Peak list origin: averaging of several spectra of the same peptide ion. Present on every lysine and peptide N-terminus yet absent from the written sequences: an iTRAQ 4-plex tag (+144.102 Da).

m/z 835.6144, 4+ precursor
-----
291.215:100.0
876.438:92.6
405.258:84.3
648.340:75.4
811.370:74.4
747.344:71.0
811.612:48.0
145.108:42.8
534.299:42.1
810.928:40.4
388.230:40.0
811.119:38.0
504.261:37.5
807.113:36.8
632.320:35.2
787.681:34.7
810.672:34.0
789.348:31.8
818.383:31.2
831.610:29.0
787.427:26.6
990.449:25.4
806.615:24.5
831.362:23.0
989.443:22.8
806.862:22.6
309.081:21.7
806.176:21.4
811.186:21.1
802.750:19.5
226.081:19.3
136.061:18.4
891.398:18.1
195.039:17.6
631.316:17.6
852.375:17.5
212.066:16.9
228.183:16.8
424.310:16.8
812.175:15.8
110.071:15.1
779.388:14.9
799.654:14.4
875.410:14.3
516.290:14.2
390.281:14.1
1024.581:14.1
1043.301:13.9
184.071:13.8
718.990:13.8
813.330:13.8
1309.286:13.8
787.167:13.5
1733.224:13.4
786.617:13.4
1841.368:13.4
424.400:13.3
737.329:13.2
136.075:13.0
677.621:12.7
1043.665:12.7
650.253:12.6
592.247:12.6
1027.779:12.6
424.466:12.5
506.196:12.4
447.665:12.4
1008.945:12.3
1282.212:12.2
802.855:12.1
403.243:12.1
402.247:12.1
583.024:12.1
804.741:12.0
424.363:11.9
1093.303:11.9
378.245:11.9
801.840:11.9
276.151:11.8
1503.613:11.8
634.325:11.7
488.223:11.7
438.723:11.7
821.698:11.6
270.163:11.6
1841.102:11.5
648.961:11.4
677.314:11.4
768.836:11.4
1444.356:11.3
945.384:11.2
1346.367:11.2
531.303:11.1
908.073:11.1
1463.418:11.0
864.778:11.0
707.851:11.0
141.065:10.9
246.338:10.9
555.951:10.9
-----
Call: MVEQDAGNVHS(ph)NNRDQNSNEPMNENK
Confidence: 0.55
Close rivals: MVEQDAGNVHSNNRDQNS(ph)NEPMNENK - 0.40
Labelled peaks, assuming the first: Imm-H at 110.071, intact tag at 145.108, b1 at 276.151, y1 at 291.215, y2-NH3 at 388.230, y2 at 405.258, y6^2 at 438.723, b3 at 504.261, y3-H2O at 516.290, y3 at 534.299, y4-NH3 at 631.316, b4 at 632.320, y4 at 648.340, b5 at 747.344, y5 at 779.388, b13-H2O^2 at 801.840, precursor-H3PO4^4 at 811.119, precursor-H3PO4^4 isotope at 811.370, precursor-H3PO4^4 2nd isotope at 811.612, b6 at 818.383, precursor-NH3^4 at 831.362, precursor-NH3^4 isotope at 831.610, b7 at 875.410, y6 at 876.438, b8 at 989.443, b8 isotope at 990.449, y16-H3PO4^2 at 1008.945

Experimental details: The biological source of the sample is Plasmodium falciparum. Dissociation method: HCD.